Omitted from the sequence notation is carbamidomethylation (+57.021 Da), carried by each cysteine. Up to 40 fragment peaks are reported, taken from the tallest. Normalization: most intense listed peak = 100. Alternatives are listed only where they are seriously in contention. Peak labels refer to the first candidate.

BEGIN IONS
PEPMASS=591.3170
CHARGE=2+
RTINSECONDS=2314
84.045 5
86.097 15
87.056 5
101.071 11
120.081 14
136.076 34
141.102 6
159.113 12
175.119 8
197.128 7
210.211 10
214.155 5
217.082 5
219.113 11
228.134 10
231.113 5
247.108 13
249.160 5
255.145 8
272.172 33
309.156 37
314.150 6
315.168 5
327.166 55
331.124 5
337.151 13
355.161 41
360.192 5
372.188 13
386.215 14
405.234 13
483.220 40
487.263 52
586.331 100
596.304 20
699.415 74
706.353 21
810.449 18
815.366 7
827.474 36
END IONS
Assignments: {"y1 +R": 175.119, "y2 +P": 272.172, "y3 +N": 386.215, "y4 +T": 487.263, "y5 +V": 586.331, "y6 +I": 699.415, "y7 +Q": 827.474, "b4": 355.161, "b5 +Q": 483.220, "b6 +I": 596.304, "y2-NH3": 255.145, "y7-NH3": 810.449, "y7-H2O 2+": 405.234, "b4-H2O": 337.151, "a1": 84.045, "a4": 327.166, "int. VQ": 228.134, "int. SVQ": 315.168, "int. GSVQ": 372.188, "Imm-L/I": 86.097, "Imm-N": 87.056, "Imm-Q": 101.071}
ID: (pyro)-QGSVQIVTNPR - confident, 99%
PTMs: cyclisation to pyroglutamate on the N-terminus
Chemical formula: C50H84N16O17
Precursor error: -0.5 ppm
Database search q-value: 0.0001
Precursor neutral mass: 1180.619 Da
Stretches of unproven order: Q1-V4

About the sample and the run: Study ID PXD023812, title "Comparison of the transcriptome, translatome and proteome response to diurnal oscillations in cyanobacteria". The analysed material came from Synechocystis sp. PCC 6803 substr. GT-I. Sample conditions: strain: PCC 6803 substrain GT-I; material: cells; medium: BG-11; setting: turbidostat photobioreactor, artificial day-night light regime, 7% CO2. The proteins underwent trypsin digestion. For these measurements the instrument was Q Exactive HF and fragmentation was done by HCD.